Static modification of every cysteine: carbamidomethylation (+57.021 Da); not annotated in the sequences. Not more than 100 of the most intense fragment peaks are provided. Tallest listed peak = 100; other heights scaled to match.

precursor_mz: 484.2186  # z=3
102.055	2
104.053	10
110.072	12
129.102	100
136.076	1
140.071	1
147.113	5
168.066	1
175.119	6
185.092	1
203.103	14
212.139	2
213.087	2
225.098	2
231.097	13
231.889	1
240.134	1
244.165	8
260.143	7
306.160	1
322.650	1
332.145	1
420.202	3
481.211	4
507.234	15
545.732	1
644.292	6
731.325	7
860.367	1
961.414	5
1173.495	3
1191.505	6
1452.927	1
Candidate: MKTETESHSNMR
Probability correct: 99%
Modifications: none
Elemental formula: C56H95N19O22S2
Error: -0.1 ppm
Intensity explained: 37%
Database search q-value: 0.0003
Observed mass: 1449.634 Da
Marked peaks: 102.055: imm(E); 104.053: imm(M); 110.072: imm(H); 175.119: y1; 260.143: b2; 306.160: y2; 322.650: y5²⁺; 332.145: TET internal; 420.202: y3; 481.211: y8²⁺; 507.234: y4; 545.732: y9²⁺; 644.292: y5; 731.325: y6; 860.367: y7; 961.414: y8; 1173.495: y10-H2O; 1191.505: y10

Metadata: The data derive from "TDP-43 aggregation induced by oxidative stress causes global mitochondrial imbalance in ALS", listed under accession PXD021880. Biological source: Mus musculus. Proteins were proteolysed with trypsin. Acquisition was done on Q Exactive HF. Processing: isotope clusters collapsed and converted to charge 1; other peaks left as measured.